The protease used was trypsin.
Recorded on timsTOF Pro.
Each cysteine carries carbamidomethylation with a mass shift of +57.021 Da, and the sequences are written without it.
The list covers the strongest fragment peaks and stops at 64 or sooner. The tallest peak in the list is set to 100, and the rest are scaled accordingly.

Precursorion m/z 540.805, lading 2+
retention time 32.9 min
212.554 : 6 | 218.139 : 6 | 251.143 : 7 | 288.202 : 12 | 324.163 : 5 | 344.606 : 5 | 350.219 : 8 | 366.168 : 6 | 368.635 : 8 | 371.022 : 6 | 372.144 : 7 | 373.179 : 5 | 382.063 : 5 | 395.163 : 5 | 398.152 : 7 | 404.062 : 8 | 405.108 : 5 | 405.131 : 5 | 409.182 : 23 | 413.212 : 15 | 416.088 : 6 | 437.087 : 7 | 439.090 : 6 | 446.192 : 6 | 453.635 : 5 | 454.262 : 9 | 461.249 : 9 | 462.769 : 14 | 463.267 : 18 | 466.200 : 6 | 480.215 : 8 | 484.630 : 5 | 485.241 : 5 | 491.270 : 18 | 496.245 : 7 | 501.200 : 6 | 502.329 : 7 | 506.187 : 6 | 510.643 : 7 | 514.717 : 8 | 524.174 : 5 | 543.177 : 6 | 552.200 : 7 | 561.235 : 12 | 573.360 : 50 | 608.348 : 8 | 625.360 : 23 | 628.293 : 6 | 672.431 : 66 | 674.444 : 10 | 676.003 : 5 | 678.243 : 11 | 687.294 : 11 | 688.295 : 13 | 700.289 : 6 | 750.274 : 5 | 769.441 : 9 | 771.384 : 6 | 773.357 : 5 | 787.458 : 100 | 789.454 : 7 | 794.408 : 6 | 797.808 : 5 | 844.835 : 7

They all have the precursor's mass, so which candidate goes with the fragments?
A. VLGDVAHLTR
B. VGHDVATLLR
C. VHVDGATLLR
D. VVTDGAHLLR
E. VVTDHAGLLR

Option B. The b and y ions that match come to 1 for A, 7 for B, 3 for C, 2 for D and 2 for E.

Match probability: 99%
Annotated peaks: y2 288.202; y4 502.329; y5 573.360; y6 672.431; y7 787.458; y8++ 462.769; y9++ 491.270; b4 409.182; y7-H2O 769.441